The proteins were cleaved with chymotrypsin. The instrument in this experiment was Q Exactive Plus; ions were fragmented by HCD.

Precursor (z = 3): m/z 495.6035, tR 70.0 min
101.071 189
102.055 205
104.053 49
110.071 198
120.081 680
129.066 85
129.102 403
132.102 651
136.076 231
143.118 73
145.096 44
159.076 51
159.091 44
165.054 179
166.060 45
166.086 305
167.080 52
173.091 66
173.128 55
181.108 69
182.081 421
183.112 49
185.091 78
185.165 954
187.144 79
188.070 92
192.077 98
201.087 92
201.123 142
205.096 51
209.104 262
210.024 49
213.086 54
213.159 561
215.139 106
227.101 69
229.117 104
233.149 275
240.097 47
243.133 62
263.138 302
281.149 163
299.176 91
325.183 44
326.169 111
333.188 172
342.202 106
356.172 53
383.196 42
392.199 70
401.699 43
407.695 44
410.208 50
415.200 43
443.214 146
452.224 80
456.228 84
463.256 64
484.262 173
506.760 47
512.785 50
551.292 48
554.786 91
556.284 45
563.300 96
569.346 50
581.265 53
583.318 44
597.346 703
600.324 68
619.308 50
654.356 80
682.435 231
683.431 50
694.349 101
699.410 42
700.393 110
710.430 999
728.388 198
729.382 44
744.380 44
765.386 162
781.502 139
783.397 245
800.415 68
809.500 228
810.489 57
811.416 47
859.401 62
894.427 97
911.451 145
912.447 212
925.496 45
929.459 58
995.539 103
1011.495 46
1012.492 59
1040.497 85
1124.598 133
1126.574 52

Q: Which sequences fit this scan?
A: IVEPSRELAEQTL
Confidence: firm

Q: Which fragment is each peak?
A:
132.102,y(1)
233.149,y(2)
213.159,b(2)
342.202,b(3)
1124.598,b(10)
215.139,y(2)-H2O
1126.574,y(10)-NH3
563.300,y(10)-H2O^2
333.188,b(6)-NH3^2
185.165,a(2)
326.169,int(VEP)
443.214,int(ELAE)
583.318,int(PSREL)
654.356,int(PSRELA)
101.071,immonium Q
102.055,immonium E